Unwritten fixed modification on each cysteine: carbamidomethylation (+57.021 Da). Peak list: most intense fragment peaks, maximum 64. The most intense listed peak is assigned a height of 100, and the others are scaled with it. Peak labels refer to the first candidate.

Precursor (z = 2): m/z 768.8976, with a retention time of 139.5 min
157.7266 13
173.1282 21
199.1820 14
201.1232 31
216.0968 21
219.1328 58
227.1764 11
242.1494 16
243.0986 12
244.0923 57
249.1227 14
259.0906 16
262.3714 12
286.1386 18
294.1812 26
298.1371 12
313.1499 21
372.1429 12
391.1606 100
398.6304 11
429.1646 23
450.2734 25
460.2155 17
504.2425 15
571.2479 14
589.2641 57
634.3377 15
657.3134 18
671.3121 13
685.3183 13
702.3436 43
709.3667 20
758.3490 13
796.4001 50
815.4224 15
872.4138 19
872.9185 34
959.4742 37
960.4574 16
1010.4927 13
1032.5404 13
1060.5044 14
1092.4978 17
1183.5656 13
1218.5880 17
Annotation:
y(2)-H2O: 201.1232
a(2): 216.0968
y(2): 219.1328
b(2): 244.0923
internal PTN: 313.1499
b(3): 391.1606
internal PTNF: 460.2155
b(4): 504.2425
internal PTNFE: 589.2641
b(6)-NH3: 685.3183
b(6): 702.3436
b(9): 1092.4978
Peptide: NEFIPTNFEILSL [confident, 99%]
Modifications: none; Explained intensity: 43%; Cleavages seen: 6 of 12; Precursor neutral mass: 1535.781 Da; Specificity: one end was not made by the enzyme; Stretches of unproven order: N1-E2, P5-T6, N7-E9, S12-L13

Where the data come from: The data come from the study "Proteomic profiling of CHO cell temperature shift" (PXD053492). This sample is of Cricetulus griseus origin. The study asks how lowering culture temperature changes the proteome of a monoclonal antibody-producing CHO-K1 cell line. Shake-flask cultures were grown at 37 °C, and after 48 h some flasks were shifted to 31 °C while the others stayed at 37 °C. Cells were sampled for label-free LC-MS/MS proteomics. Recorded for this sample: strain: CHO-K1 (monoclonal antibody producing); material: cells; medium: SFM-II; treatment: temperature shift to 31 °C. Proteolysis was carried out with trypsin. Setup: Orbitrap Eclipse, HCD.